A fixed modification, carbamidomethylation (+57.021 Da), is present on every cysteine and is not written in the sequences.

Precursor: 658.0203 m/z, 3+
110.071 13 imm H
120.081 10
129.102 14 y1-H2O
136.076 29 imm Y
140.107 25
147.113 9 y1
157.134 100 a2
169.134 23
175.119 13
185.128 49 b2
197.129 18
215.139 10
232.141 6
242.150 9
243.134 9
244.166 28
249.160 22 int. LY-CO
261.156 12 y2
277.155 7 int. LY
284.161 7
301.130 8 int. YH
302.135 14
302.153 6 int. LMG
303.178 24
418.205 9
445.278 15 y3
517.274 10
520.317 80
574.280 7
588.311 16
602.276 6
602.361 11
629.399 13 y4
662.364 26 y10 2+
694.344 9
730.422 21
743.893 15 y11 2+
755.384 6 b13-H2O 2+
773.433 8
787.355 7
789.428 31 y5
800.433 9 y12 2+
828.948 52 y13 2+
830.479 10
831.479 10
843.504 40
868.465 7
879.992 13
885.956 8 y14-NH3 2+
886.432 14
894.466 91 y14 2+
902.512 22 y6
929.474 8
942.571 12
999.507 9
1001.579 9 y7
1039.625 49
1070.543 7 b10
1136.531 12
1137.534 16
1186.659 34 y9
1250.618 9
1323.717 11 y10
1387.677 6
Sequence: ALMGLYHGQVLCK[+56.0262]K[+56.0262]NK
Posterior probability: 90%
Modified residues: propionylation on K13 and propionylation on K14; Precursor error: -2.2 ppm; Intensity explained: 51%; Cleavages seen: 13 of 15; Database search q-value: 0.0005; From protein: Trifunctional enzyme subunit alpha, mitochondrial (HADHA, P40939); Observed mass: 1971.039 Da

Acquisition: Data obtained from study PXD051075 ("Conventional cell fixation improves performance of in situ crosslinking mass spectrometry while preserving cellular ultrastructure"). The study covers Escherichia coli and Homo sapiens. Sample details: strain: A549; material: cells; treatment: 4% formaldehyde fixation; dose: 1 mM labeling reagent; time: 30 min labeling; medium: Ham's F-12K with 10% FBS. The protein sample was treated with trypsin for digestion. Acquired on Orbitrap Eclipse with HCD.